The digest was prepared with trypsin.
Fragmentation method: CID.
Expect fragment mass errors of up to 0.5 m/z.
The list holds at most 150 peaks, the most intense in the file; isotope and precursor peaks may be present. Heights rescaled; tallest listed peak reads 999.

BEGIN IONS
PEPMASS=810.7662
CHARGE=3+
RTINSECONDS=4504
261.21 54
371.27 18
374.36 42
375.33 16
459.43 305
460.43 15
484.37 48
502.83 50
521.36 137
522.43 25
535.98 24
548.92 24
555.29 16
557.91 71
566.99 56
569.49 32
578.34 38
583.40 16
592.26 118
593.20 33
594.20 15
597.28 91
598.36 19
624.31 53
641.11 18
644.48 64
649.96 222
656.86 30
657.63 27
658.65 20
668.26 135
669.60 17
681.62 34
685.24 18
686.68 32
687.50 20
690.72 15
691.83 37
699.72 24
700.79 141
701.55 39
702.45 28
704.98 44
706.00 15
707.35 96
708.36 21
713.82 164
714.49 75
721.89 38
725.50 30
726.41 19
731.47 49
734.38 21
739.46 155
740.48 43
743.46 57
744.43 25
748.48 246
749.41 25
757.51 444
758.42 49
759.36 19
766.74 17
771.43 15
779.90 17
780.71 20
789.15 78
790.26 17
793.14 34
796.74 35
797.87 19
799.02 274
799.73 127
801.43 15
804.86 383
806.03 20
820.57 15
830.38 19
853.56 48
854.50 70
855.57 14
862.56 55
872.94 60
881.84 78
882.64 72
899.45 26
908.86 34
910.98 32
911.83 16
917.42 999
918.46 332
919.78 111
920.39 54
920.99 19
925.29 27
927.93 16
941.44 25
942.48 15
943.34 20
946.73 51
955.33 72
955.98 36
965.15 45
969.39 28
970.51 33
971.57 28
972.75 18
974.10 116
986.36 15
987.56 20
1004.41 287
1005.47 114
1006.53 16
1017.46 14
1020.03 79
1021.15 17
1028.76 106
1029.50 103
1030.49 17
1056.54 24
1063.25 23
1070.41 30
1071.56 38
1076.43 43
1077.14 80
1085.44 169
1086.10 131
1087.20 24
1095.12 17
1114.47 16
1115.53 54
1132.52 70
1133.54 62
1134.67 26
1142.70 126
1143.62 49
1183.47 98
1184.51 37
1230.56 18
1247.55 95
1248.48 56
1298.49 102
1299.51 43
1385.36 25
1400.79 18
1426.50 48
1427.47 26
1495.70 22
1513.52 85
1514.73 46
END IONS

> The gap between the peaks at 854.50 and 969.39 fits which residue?
They sit 114.89 apart, and that matches aspartate (D) (residue mass 115.03).

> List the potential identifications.
* LKEILAGEDTLDQSPLDAFINK (confidence 0.99)

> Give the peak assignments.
{"521.36": "y4", "592.26": "y5", "707.35": "y6", "917.42": "y8", "459.43": "y8++", "1004.41": "y9", "1132.52": "y10", "1247.55": "y11", "624.31": "y11++", "731.47": "y13++", "881.84": "y16++", "974.10": "y18++", "484.37": "b4", "597.28": "b5", "668.26": "b6", "725.50": "b7", "854.50": "b8", "969.39": "b9", "1070.41": "b10", "1183.47": "b11", "1298.49": "b12", "649.96": "b12++", "1426.50": "b13", "713.82": "b13++", "1513.52": "b14", "757.51": "b14++", "862.56": "b16++", "919.78": "b17++", "1028.76": "b19++", "1085.44": "b20++", "1142.70": "b21++", "899.45": "y8-H2O", "748.48": "b14-H2O++", "804.86": "parent-H2O+++", "522.43": "y4 isotope", "593.20": "y5 isotope", "598.36": "b5 isotope", "855.57": "b8 isotope", "918.46": "y8 isotope", "1005.47": "y9 isotope", "1133.54": "y10 isotope", "1184.51": "b11 isotope", "1248.48": "y11 isotope", "1299.51": "b12 isotope", "1427.47": "b13 isotope"}

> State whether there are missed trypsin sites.
The enzyme failed to cut after K2, giving a count of 1.

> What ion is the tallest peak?
Ion: y8. m/z: 917.42. Corresponds to the last 8 residues (PLDAFINK), charge 1+.

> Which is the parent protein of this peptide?
Phosphomannomutase (SAMN02745229_02790, A0A1M5ZWF3, Butyrivibrio fibrisolvens), residues 488 to 509.

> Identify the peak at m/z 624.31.
It is y11++ at m/z 624.31: the last 11 residues (DQSPLDAFINK), charge 2+.